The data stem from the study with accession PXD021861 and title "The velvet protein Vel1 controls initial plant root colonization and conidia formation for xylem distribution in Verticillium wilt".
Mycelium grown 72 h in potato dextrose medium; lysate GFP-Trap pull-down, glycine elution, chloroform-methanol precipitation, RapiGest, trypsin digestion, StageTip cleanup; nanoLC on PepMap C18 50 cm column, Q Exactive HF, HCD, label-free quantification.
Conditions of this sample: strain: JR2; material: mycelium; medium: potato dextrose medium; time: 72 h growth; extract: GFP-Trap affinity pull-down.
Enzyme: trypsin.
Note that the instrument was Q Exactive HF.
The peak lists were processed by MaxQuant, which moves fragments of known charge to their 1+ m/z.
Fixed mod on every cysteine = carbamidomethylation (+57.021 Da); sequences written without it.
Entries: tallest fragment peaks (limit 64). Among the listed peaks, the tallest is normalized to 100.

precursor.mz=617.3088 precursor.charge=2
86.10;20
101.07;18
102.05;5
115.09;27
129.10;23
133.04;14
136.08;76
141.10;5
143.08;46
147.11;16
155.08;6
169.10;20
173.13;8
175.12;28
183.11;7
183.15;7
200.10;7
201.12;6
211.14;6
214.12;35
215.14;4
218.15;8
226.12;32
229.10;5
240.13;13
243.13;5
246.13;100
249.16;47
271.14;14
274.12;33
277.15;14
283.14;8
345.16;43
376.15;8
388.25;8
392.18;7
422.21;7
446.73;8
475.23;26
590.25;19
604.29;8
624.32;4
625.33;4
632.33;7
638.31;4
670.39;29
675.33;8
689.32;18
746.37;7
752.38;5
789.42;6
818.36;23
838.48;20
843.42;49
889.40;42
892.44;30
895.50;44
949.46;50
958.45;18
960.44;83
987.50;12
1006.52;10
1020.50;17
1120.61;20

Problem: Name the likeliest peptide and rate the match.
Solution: AAAAGPYDEGIAK
Match probability: 99%

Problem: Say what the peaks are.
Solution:
ion	m/z
immonium L/I	86.10
immonium E	102.05
a2	115.09
y1-H2O	129.10
immonium Y	136.08
b2	143.08
y1	147.11
int(AAG)	200.10
y2-NH3	201.12
b3	214.12
y2	218.15
int(AGP)	226.12
int(AAAG)	271.14
int(PYD)	376.15
y4	388.25
y8++	446.73
y6	632.33
y8	892.44
y9	949.46
y10	1020.50

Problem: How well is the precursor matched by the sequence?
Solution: The calculated value is m/z 617.3091, and the resulting error is -0.5 ppm.

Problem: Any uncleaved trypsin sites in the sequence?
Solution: No, none.